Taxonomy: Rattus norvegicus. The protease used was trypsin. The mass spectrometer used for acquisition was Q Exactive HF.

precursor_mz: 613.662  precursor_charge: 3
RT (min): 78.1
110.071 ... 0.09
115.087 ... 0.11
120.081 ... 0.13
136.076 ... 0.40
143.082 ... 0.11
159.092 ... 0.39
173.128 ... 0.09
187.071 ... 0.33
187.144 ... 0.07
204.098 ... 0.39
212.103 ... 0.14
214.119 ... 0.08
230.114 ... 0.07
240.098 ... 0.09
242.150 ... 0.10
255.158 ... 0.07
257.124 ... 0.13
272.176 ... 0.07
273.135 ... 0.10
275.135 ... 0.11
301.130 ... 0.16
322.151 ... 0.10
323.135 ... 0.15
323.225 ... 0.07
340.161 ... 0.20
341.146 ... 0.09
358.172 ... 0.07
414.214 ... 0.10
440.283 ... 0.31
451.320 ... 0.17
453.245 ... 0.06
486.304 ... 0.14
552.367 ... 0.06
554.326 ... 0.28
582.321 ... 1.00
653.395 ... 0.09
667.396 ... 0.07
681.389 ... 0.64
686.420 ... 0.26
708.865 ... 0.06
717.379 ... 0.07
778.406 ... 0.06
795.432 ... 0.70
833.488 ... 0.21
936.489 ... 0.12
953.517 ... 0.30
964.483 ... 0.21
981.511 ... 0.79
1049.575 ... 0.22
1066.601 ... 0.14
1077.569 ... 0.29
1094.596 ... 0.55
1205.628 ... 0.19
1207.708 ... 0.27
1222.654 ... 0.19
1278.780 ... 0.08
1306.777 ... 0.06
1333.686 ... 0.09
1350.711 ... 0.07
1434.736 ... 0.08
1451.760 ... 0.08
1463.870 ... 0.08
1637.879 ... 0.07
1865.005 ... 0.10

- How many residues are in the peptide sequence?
  13 residues long.

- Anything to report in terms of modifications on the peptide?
  Yes. Modification list: a TMTpro tag on the N-terminus.

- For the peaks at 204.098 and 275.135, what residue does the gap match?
  Gap of 71.037 observed, consistent with residue mass 71.037 for alanine (A).

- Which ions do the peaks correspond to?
  204.098 -> y_2+, 275.135 -> y_3+, 582.321 -> b_2+, 681.389 -> b_3+, 795.432 -> b_4+, 981.511 -> b_5+, 1094.596 -> b_6+, 1222.654 -> b_7+, 1350.711 -> b_8+, 1451.760 -> b_9+, 187.071 -> y_2-NH3+, 257.124 -> y_3-H2O+, 778.406 -> b_4-NH3+, 964.483 -> b_5-NH3+, 1077.569 -> b_6-NH3+, 1205.628 -> b_7-NH3+, 1333.686 -> b_8-NH3+, 1434.736 -> b_9-NH3+, 554.326 -> a_2+, 653.395 -> a_3+, 953.517 -> a_5+, 1066.601 -> a_6+, 115.087 -> internal-AA-CO, 143.082 -> internal-AA, 212.103 -> internal-QT-H2O, 214.119 -> internal-VN, 230.114 -> internal-QT, 242.150 -> internal-IQ, 273.135 -> internal-NW-CO, 301.130 -> internal-NW, 340.161 -> internal-QQT-H2O, 358.172 -> internal-QQT, 414.214 -> internal-NWI, 136.076 -> imm(Y), 159.092 -> imm(W)

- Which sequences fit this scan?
  (tmtpro)-NYVNWIQQTIAAN [0.99]

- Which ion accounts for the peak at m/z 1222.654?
  The peak at m/z 1222.654 belongs to b_7+, i.e. the first 7 residues (NYVNWIQ), charge 1+.

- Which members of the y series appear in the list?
  y2 and y3.